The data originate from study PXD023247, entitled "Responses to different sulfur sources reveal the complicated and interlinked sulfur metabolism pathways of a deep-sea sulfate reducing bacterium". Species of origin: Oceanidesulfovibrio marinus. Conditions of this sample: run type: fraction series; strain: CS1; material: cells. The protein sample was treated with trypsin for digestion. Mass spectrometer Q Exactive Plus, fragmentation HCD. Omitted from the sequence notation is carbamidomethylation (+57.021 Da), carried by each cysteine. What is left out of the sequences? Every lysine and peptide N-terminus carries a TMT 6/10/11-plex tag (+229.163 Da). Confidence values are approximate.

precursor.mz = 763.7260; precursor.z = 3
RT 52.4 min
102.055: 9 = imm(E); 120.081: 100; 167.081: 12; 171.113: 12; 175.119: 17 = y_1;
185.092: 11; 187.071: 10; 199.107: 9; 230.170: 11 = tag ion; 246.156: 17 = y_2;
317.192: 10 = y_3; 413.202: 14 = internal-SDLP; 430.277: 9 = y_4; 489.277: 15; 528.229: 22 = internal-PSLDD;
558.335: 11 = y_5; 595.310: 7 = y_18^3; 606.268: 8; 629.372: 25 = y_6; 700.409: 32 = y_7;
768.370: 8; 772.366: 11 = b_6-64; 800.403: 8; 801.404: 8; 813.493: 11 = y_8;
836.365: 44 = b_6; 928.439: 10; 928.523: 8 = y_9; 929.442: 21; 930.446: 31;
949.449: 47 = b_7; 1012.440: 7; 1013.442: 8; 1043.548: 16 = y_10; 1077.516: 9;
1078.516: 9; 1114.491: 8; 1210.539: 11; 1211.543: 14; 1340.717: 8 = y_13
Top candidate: EM(+15.99)GASDLPSLDDLAAQIAAR (confidence 99%)
Modifications: oxidation on M2; Chemical formula: C93[13C]4H162N25[15N]O35S; Calculated monoisotopic mass: 2288.1521 Da; Precursor mass error: +1.8 ppm; Bond coverage: 13 of 19; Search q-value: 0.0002; Precursor neutral mass: 2288.156 Da